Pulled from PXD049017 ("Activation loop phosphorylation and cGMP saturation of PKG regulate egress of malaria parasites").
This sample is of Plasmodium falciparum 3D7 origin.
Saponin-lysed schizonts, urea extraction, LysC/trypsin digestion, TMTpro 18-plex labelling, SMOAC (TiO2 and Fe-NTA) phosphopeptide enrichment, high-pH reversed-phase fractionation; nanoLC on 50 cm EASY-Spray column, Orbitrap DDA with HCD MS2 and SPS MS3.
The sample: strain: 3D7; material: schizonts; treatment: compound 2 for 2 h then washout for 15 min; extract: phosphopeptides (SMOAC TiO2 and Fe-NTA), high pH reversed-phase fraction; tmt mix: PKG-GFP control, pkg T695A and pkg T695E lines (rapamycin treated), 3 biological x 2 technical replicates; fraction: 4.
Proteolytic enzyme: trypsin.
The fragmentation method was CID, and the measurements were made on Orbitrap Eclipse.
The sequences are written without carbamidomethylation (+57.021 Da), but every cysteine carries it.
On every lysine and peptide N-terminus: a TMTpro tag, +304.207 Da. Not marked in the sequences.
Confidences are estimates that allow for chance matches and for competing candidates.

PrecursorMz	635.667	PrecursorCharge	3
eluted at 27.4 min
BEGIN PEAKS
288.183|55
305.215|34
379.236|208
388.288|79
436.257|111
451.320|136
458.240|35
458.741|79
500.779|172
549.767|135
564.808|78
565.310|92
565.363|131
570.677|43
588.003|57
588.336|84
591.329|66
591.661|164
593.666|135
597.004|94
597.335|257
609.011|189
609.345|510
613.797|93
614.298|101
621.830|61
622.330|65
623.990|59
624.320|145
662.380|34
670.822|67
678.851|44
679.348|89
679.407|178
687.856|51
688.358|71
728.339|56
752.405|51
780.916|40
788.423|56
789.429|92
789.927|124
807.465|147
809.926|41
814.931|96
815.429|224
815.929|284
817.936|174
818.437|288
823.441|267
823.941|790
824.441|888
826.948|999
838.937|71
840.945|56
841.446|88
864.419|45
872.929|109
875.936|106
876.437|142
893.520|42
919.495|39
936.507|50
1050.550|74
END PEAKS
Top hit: NRIS[Phospho]NEQNNK - 99%
Modifications: phosphorylation on S4; Calculated mass: 1903.9762 Da; Explained intensity: 22%; Bonds covered: 7 of 9; Source protein: Uncharacterized protein (PF3D7_0307700, O97255); Residues: 896-905; Measured neutral mass: 1903.979 Da; Residues the ladder does not order: N1-R2, I3-S4
Fragment matches: 451.32 y1, 565.36 y2, 679.41 y3, 807.47 y4, 936.51 y5, 1050.55 y6, 288.18 b2++, 549.77 b6++, 613.80 b7++, 670.82 b8++, 662.38 y3-NH3, 379.24 b4-H3PO4++, 436.26 b5-H3PO4++, 500.78 b6-H3PO4++, 564.81 b7-H3PO4++, 621.83 b8-H3PO4++, 678.85 b9-H3PO4++, 305.22 cleaved tag, 565.31 b7-H3PO4++ M+1, 614.30 b7++ M+1, 622.33 b8-H3PO4++ M+1